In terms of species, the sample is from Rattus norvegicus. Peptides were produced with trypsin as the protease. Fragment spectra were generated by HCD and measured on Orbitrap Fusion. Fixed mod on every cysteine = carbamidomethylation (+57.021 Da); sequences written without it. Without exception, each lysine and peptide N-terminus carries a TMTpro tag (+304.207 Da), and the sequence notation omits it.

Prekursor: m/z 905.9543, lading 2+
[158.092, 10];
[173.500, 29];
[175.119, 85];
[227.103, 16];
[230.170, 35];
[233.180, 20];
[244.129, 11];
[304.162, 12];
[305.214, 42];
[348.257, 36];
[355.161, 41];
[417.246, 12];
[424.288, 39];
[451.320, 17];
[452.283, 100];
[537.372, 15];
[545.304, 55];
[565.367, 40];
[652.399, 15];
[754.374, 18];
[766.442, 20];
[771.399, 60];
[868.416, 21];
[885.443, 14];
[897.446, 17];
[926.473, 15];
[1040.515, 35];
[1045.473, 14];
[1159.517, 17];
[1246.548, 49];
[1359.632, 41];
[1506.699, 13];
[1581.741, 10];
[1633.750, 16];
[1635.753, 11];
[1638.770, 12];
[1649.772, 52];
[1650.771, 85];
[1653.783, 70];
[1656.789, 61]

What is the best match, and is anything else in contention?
{"FLSNCNPEQLER": 0.99}

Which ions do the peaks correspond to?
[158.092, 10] y1-NH3;
[173.500, 29] ?;
[175.119, 85] y1;
[227.103, 16] int PE;
[230.170, 35] ?;
[233.180, 20] ?;
[244.129, 11] ?;
[304.162, 12] y2;
[305.214, 42] intact tag;
[348.257, 36] ?;
[355.161, 41] int PEQ;
[417.246, 12] y3;
[424.288, 39] a1;
[451.320, 17] ?;
[452.283, 100] b1;
[537.372, 15] a2;
[545.304, 55] y4;
[565.367, 40] b2;
[652.399, 15] b3;
[754.374, 18] y6-NH3;
[766.442, 20] b4;
[771.399, 60] y6;
[868.416, 21] y7-NH3;
[885.443, 14] y7;
[897.446, 17] p-NH3 2+;
[926.473, 15] b5;
[1040.515, 35] b6;
[1045.473, 14] y8;
[1159.517, 17] y9;
[1246.548, 49] y10;
[1359.632, 41] y11;
[1506.699, 13] ?;
[1581.741, 10] ?;
[1633.750, 16] ?;
[1635.753, 11] ?;
[1638.770, 12] ?;
[1649.772, 52] ?;
[1650.771, 85] ?;
[1653.783, 70] ?;
[1656.789, 61] ?